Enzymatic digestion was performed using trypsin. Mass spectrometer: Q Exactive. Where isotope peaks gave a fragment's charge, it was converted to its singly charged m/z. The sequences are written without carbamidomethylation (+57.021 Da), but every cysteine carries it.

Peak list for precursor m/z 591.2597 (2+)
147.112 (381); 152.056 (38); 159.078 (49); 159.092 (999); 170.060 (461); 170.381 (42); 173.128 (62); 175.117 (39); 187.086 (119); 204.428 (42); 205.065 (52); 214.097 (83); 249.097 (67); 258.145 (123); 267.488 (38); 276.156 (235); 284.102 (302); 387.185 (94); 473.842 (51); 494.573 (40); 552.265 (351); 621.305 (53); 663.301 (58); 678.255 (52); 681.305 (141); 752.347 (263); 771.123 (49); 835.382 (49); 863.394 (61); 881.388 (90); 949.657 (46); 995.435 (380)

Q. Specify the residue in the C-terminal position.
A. Lysine, written K.

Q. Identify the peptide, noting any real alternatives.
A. WNEAEFEEK
Assignment confidence: firm

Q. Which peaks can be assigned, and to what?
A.
147.112	y1
159.092	W immonium
258.145	y2-H2O
276.156	y2
284.102	b2-NH3
387.185	y3-H2O
552.265	y4
663.301	y5-H2O
681.305	y5
752.347	y6
881.388	y7
995.435	y8

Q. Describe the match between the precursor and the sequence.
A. Error in ppm: +1.0 (calculated m/z 591.2591).

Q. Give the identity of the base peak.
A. The peak at m/z 159.092 is W immonium: the immonium ion of tryptophan.

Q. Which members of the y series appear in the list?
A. y1, y2, y4, y5, y6, y7 and y8.

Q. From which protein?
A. Methylcrotonoyl-CoA carboxylase subunit alpha, mitochondrial (mccc-1, O45430), residues 189 to 197.